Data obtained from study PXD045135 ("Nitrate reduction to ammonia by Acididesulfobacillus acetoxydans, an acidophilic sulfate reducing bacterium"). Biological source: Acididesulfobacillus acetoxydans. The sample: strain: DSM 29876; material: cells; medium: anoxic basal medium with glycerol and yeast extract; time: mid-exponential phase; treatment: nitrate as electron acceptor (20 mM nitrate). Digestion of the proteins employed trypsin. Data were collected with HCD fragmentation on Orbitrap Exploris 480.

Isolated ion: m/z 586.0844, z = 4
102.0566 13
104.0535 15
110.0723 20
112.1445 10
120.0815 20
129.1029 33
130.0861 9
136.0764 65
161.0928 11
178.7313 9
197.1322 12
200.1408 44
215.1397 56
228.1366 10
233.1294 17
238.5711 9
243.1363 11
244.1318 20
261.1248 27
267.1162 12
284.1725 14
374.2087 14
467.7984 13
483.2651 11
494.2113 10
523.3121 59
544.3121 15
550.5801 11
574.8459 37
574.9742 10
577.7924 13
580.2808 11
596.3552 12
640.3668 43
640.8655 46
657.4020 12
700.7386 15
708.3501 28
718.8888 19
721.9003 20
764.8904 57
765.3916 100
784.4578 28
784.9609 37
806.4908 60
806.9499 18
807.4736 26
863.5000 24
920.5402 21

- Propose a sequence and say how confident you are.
  ELPYLLGLYMVDKPILAQHK, 99%

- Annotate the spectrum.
  y2 = 284.1725; y4 = 483.2651; y5 = 596.3552; y7 = 806.4908; y8^2+ = 467.7984; y10^2+ = 574.8459; y11^2+ = 640.3668; y12^2+ = 721.9003; y14^2+ = 806.9499; y15^2+ = 863.5000; b2 = 243.1363; y1-H2O = 129.1029; y1-NH3 = 130.0861; a1 = 102.0566; a2 = 215.1397; LPY internal = 374.2087; PYLLG internal = 544.3121; PYLLGL internal = 657.4020; imm(M) = 104.0535; imm(H) = 110.0723; imm(Y) = 136.0764; y11^2+ iso1 = 640.8655

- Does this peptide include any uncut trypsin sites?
  There are none.

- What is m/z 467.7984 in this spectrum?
  The peak at m/z 467.7984 is assigned to y8^2+, which represents the last 8 residues (KPILAQHK), charge 2+.